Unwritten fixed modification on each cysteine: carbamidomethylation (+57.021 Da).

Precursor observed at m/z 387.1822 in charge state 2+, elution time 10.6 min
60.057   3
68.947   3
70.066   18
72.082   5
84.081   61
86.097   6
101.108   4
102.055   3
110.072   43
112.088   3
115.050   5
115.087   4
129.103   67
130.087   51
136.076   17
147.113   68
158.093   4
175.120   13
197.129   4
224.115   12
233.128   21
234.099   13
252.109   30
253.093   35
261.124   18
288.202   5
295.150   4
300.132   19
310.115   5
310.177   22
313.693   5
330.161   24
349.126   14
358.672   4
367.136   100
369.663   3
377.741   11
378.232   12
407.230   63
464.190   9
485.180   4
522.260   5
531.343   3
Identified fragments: 147.113 is y1, 310.177 is y2, 407.230 is y3, 522.260 is y4, 330.161 is y5²⁺, 358.672 is y6²⁺, 115.050 is b2, 252.109 is b3, 367.136 is b4, 464.190 is b5, 129.103 is y1-H2O, 130.087 is y1-NH3, 234.099 is b3-H2O, 349.126 is b4-H2O, 224.115 is a3, 233.128 is internal-PY-CO, 253.093 is internal-HD, 261.124 is internal-PY, 310.115 is internal-GHD, 70.066 is immonium P, 84.081 is immonium K-NH3, 101.108 is immonium K, 110.072 is immonium H, 136.076 is immonium Y
Plausible peptides:
#1 GGHDPYK (firm, 99%)
Mods: none
Formula: C34H48N10O11
Mass error: -0.7 ppm
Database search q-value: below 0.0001
Protein match: Pyruvate dehydrogenase E1 component (aceE, Q59637)
Protein positions: 357-363
Species: Pseudomonas aeruginosa
Stretches of unproven order: none

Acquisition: In terms of species, the sample is from Pseudomonas aeruginosa PAO1. Sample conditions: strain: PAO1; material: cell lysate; medium: iron-starvation medium. Digestion of the proteins employed trypsin. Note that the instrument was Q Exactive.